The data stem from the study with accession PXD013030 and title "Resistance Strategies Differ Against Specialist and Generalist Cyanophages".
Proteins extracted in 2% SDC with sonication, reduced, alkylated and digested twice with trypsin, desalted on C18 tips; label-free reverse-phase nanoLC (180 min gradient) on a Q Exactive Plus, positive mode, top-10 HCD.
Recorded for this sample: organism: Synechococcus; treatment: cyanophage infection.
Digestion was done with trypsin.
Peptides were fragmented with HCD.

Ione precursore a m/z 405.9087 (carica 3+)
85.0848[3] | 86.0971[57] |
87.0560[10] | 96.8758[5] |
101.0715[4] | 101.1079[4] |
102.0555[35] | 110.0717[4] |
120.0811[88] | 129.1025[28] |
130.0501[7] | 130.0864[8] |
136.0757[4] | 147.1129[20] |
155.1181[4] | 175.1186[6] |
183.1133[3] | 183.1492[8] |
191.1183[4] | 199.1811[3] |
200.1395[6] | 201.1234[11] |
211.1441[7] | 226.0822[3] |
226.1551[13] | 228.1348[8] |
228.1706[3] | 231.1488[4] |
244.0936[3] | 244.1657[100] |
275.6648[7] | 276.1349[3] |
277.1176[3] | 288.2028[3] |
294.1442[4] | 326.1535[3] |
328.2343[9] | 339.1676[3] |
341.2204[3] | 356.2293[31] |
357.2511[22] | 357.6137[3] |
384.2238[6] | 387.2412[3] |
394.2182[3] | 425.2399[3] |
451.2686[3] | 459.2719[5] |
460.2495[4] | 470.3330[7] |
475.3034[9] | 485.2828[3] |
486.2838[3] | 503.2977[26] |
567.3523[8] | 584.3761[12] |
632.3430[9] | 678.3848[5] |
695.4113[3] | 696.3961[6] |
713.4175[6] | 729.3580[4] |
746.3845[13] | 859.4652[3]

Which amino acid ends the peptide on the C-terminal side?
K, that is, lysine.

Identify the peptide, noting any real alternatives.
KVGAFENLLPK
Match confidence: 99%

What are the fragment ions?
244.1657 (y2) | 120.0811 (imm. F) | 86.0971 (imm. L/I) | 102.0555 (imm. E) | 356.2293 (b4) | 129.1025 (y1-H2O) | 503.2977 (b5) | 357.2511 (y3) | 147.1129 (y1) | 746.3845 (b7) | 226.1551 (y2-H2O) | 584.3761 (y5) | 87.0560 (imm. N) | 632.3430 (b6) | 475.3034 (a5) | 328.2343 (a4) | 228.1348 (int NL) | 567.3523 (y5-NH3) | 130.0864 (y1-NH3) | 211.1441 (b2-NH3) | 470.3330 (y4) | 713.4175 (y6) | 200.1395 (int NL-CO) | 696.3961 (y6-NH3) | 729.3580 (b7-NH3) | 101.1079 (a1) | 226.0822 (int EN-H2O) | 277.1176 (int FE) | 276.1349 (int GAF) | 341.2204 (int NLL) | 859.4652 (b8) | 485.2828 (b5-H2O) | 695.4113 (y6-H2O) | 244.0936 (int EN) | 228.1706 (b2)

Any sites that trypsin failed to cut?
Total missed: 1 (after K1).